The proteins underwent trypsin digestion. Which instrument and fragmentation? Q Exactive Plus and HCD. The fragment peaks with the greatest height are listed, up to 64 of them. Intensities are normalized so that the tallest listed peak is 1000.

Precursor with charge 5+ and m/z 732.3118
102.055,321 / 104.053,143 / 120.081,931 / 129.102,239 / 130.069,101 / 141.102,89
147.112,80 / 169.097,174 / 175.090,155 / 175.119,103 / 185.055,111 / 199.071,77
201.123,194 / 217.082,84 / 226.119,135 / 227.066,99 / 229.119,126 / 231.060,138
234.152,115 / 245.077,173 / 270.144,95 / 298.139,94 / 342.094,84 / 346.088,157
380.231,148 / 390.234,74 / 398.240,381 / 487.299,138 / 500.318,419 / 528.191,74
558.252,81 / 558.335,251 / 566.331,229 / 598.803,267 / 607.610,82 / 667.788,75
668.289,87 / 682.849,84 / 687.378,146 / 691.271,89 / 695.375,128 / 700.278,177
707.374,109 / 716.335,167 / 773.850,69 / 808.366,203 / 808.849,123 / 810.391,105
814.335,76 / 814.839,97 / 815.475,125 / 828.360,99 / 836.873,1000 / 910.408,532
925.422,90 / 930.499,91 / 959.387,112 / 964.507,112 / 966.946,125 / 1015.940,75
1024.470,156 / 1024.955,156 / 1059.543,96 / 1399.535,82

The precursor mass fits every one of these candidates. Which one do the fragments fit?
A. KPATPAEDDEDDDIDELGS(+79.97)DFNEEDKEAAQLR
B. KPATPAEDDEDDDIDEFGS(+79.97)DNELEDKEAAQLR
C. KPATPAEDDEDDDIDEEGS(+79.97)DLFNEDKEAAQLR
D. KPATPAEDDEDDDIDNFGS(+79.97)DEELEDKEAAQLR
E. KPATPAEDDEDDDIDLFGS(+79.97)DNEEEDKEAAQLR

E, that is, KPATPAEDDEDDDIDLFGS(+79.97)DNEEEDKEAAQLR. The number of matched b and y ions is 16 for A, 16 for B, 16 for C, 16 for D and 19 for E.

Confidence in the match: near certain
Labelled peaks:
102.055  E immonium
120.081  F immonium
141.102  internal-PA-CO
169.097  internal-PA
175.119  y(1)
201.123  internal-DI-CO
217.082  internal-ED-CO
227.066  internal-ED-H2O
229.119  internal-DI
231.060  internal-DD
245.077  internal-ED
270.144  internal-PAT
298.139  internal-PAE
346.088  internal-DDD
380.231  b(4)-H2O
398.240  b(4)
487.299  y(4)
528.191  internal-PAEDD
558.335  y(5)
566.331  b(6)
687.378  y(6)
691.271  b(13)-H2O++
695.375  b(7)
700.278  b(13)++
716.335  y(12)++
773.850  y(13)++
808.366  y(14)-H3PO4++
810.391  b(8)
814.335  b(15)++
814.839  b(15)++ isotope
815.475  y(7)
836.873  y(15)-H3PO4++
910.408  y(16)-H3PO4++
925.422  b(9)
930.499  y(8)
959.387  y(16)++
966.946  y(17)-H3PO4++
1015.940  y(17)++
1024.470  y(18)-H3PO4++
1059.543  y(9)
1399.535  b(13)